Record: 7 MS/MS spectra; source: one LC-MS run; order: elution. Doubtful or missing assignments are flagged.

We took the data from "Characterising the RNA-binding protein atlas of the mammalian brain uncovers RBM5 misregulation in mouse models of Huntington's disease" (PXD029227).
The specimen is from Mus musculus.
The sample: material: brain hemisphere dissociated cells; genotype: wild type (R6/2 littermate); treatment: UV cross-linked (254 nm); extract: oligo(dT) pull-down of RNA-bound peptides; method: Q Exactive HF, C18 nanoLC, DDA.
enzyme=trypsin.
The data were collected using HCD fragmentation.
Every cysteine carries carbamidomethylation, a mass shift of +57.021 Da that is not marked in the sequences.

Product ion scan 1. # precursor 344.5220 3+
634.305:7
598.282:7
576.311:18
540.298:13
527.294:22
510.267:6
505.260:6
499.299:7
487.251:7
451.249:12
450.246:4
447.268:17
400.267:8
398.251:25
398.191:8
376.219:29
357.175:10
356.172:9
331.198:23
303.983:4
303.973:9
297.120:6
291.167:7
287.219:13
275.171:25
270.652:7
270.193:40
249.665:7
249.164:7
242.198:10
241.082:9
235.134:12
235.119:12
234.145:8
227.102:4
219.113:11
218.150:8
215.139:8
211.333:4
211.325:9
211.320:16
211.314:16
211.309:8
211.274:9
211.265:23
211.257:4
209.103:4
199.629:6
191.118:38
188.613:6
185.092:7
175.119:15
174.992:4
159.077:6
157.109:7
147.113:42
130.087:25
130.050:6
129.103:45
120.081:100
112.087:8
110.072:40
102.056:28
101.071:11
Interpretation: RLQEETGAK
Confidence: 99%
Other contenders: none
Monoisotopic mass: 1030.5407 Da
Share of listed intensity explained: 43%
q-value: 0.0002
Precursor neutral mass: 1030.544 Da
Fragment annotation: 101.071 is imm. Q | 102.056 is imm. E | 112.087 is imm. R-NH3 | 129.103 is y1-H2O | 130.087 is y1-NH3 | 147.113 is y1 | 188.613 is y4 2+ | 191.118 is b3-NH3 2+ | 199.629 is b3 2+ | 218.150 is y2 | 242.198 is a2 | 270.193 is b2 | 275.171 is y3 | 376.219 is y4 | 398.251 is b3 | 487.251 is y5-H2O | 499.299 is a4 | 505.260 is y5 | 510.267 is b4-NH3 | 527.294 is b4 | 634.305 is y6

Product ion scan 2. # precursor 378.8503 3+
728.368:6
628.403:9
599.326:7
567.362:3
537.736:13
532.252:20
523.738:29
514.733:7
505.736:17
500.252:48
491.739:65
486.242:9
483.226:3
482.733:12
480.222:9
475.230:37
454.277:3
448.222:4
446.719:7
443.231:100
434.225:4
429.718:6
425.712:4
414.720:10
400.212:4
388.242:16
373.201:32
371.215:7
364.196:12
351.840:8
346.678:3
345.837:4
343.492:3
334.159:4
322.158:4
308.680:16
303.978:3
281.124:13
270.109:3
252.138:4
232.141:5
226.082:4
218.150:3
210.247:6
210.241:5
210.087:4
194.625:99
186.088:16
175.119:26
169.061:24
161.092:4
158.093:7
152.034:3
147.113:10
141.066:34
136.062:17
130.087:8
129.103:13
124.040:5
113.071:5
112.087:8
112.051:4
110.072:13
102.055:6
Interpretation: ANGM(+15.99)ELDGRR
Confidence: 99%
Other contenders: none
Monoisotopic mass: 1133.5248 Da
Share of listed intensity explained: 61%
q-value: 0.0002
Precursor neutral mass: 1133.529 Da
Fragment annotation: 102.055 is imm. E | 112.087 is imm. R-NH3 | 158.093 is a2 | 169.061 is b2-NH3 | 175.119 is y1 | 186.088 is b2 | 194.625 is y3 2+ | 226.082 is b3-NH3 | 252.138 is y4 2+ | 308.680 is y5 2+ | 364.196 is y6-H2O 2+ | 371.215 is y3-NH3 | 373.201 is y6 2+ | 388.242 is y3 | 414.720 is y7-CH4SO 2+ | 443.231 is y8-CH4SO 2+ | 446.719 is y7 2+ | 475.230 is y8 2+ | 486.242 is y4-NH3 | 500.252 is y9-CH4SO 2+ | 523.738 is y9-NH3 2+ | 532.252 is y9 2+ | 599.326 is y5-NH3 | 728.368 is y6-NH3

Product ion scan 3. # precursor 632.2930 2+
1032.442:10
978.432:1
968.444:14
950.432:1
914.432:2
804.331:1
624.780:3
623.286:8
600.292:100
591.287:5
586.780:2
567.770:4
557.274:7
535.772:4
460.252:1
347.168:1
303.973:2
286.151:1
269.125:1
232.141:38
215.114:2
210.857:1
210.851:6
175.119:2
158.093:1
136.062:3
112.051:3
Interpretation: ERANGM(+15.99)ELDGR
Confidence: 99%
Other contenders: none
Monoisotopic mass: 1262.5673 Da
Share of listed intensity explained: 85%
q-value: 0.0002
Precursor neutral mass: 1262.571 Da
Fragment annotation: 158.093 is y1-NH3 | 175.119 is y1 | 215.114 is y2-NH3 | 232.141 is y2 | 269.125 is b2-NH3 | 286.151 is b2 | 347.168 is y3 | 460.252 is y4 | 535.772 is y10-CH4SO 2+ | 567.770 is y10 2+ | 600.292 is prec-CH4SO 2+ | 623.286 is prec-H2O 2+ | 804.331 is b7 | 914.432 is y9-CH4SO | 968.444 is b9-CH4SO | 978.432 is y9 | 1032.442 is b9

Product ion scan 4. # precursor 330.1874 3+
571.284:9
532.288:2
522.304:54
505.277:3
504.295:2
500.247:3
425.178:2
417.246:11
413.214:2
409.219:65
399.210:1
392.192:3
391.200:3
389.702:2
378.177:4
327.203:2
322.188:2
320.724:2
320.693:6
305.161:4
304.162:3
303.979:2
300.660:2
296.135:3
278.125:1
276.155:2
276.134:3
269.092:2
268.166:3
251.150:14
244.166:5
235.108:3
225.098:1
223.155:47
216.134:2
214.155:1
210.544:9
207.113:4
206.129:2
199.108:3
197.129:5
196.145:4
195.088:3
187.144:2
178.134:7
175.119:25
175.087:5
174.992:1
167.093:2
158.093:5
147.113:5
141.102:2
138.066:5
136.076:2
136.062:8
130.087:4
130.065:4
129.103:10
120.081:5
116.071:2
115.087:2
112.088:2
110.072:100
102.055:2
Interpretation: KINELM(+15.99)PK
Confidence: 55%
Other contenders: none
Precursor neutral mass: 987.540 Da
Fragment annotation: 102.055 is imm. E | 129.103 is y1-H2O | 130.087 is y1-NH3 | 147.113 is y1 | 244.166 is y2 | 327.203 is y3-CH4SO | 391.200 is y3 | 413.214 is b7-NH3 2+ | 504.295 is y4

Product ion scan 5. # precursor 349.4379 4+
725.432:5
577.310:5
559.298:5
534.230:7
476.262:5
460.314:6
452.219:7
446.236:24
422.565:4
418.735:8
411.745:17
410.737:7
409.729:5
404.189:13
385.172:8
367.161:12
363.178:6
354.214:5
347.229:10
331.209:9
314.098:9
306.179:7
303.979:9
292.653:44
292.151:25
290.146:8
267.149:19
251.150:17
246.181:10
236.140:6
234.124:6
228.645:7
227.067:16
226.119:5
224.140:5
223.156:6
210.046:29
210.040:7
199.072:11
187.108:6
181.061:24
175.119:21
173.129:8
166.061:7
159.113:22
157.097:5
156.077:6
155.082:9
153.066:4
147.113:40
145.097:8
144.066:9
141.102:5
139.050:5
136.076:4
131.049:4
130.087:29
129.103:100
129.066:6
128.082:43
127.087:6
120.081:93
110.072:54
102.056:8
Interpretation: EDSQIPGAHLTVK
Confidence: 99%
Other contenders: none
Monoisotopic mass: 1393.7201 Da
Share of listed intensity explained: 36%
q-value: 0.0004
Precursor neutral mass: 1393.722 Da
Fragment annotation: 102.056 is a1 | 110.072 is imm. H | 129.103 is y1-H2O | 130.087 is y1-NH3 | 147.113 is y1 | 226.119 is internal PGA | 227.067 is b2-H2O | 246.181 is y2 | 314.098 is b3-H2O | 347.229 is y3 | 354.214 is y7-H2O 2+ | 363.178 is internal PGAH | 411.745 is y8 2+ | 422.565 is y12 3+ | 460.314 is y4 | 476.262 is internal PGAHL | 577.310 is internal PGAHLT | 725.432 is y7

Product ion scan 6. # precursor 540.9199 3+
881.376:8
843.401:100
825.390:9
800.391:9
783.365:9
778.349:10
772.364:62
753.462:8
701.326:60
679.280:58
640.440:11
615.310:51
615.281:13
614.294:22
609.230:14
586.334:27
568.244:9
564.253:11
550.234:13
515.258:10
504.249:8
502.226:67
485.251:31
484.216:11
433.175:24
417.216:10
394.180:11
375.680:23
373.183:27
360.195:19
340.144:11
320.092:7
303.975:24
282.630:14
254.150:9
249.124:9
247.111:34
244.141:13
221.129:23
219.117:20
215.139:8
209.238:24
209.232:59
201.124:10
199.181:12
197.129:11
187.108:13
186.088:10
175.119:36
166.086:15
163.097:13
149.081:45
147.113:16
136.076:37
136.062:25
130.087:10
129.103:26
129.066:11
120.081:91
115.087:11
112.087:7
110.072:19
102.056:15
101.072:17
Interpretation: M(+15.99)VIGM(+15.99)DVAASEFYR
Confidence: 99%
Other contenders: none
Monoisotopic mass: 1619.7324 Da
Share of listed intensity explained: 47%
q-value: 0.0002
Precursor neutral mass: 1619.738 Da
Fragment annotation: 102.056 is imm. E | 112.087 is imm. R-NH3 | 120.081 is imm. F | 136.076 is imm. Y | 175.119 is y1 | 219.117 is a2 | 247.111 is b2 | 320.092 is internal GM(+15.99)D | 360.195 is b3 | 417.216 is b4 | 433.175 is internal IGM(+15.99)D | 485.251 is y3 | 564.253 is b5 | 614.294 is y4 | 615.281 is b6-CH4SO | 679.280 is b6 | 701.326 is y5 | 772.364 is y6 | 778.349 is b7 | 825.390 is y7-H2O | 843.401 is y7

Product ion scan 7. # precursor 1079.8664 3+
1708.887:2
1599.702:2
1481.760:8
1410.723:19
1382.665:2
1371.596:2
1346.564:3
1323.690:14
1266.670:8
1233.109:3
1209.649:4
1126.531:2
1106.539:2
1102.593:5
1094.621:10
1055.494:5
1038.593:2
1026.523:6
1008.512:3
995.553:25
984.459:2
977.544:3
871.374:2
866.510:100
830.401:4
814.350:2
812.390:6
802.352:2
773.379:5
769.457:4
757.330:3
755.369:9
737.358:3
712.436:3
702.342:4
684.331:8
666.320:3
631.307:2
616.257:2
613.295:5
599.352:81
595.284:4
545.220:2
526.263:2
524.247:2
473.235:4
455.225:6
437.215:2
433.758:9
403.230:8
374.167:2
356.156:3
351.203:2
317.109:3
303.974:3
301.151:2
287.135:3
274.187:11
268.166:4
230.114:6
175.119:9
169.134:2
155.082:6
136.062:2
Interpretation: TQGSVSAAAGPVGGGGGAM(+15.99)GGLASGGDVEPGLPVEVR
Confidence: 99%
Other contenders: none
Monoisotopic mass: 3236.5732 Da
Share of listed intensity explained: 87%
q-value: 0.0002
Precursor neutral mass: 3236.577 Da
Fragment annotation: 155.082 is internal GP | 175.119 is y1 | 230.114 is b2 | 268.166 is internal PGL | 274.187 is y2 | 287.135 is b3 | 301.151 is internal SAAA | 317.109 is internal SGGD | 356.156 is b4-H2O | 374.167 is b4 | 403.230 is y3 | 433.758 is y8 2+ | 455.225 is b5-H2O | 473.235 is b5 | 599.352 is y5 | 613.295 is b7-H2O | 631.307 is b7 | 684.331 is b8-H2O | 702.342 is b8 | 712.436 is y6 | 755.369 is b9-H2O | 769.457 is y7 | 773.379 is b9 | 812.390 is b10-H2O | 830.401 is b10 | 866.510 is y8 | 977.544 is y9-H2O | 995.553 is y9 | 1008.512 is b12-H2O | 1026.523 is b12 | 1094.621 is y10 | 1106.539 is y25 2+ | 1209.649 is y11 | 1233.109 is y28 2+ | 1266.670 is y12 | 1323.690 is y13 | 1382.665 is b18 | 1410.723 is y14 | 1481.760 is y15 | 1708.887 is y18